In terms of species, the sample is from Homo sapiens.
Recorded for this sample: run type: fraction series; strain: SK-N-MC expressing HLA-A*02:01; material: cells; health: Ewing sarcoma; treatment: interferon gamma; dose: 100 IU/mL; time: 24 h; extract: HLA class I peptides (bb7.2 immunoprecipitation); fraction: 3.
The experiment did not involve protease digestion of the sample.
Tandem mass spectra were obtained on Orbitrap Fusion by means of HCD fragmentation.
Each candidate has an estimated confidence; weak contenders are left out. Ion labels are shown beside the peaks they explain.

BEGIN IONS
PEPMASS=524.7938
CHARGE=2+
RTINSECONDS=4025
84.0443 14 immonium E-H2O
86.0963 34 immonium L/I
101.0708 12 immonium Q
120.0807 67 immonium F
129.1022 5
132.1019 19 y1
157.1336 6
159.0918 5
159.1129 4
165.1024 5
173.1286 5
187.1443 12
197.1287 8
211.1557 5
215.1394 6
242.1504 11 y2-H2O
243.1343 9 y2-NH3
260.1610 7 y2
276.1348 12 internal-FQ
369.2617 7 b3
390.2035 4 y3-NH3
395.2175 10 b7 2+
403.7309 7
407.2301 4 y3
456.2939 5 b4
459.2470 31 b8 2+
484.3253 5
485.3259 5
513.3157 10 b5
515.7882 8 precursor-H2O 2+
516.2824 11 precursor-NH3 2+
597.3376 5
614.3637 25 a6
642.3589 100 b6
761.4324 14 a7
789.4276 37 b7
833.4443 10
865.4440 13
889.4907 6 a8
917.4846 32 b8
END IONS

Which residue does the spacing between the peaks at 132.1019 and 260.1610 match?
The interval measures 128.0591 and matches glutamine (Q), residue mass 128.0586.

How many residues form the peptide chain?
It contains 9 residues.

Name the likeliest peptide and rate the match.
RVLSGEFQI, probability 0.99

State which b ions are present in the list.
b3, b4, b5, b6, b7 and b8.

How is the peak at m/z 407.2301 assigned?
The ion y3 accounts for m/z 407.2301: the last 3 residues (FQI), charge 1+.

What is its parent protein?
Ribonucleoside-diphosphate reductase large subunit (RRM1, P23921), residues 628 to 636.

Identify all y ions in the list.
y1, y2 and y3.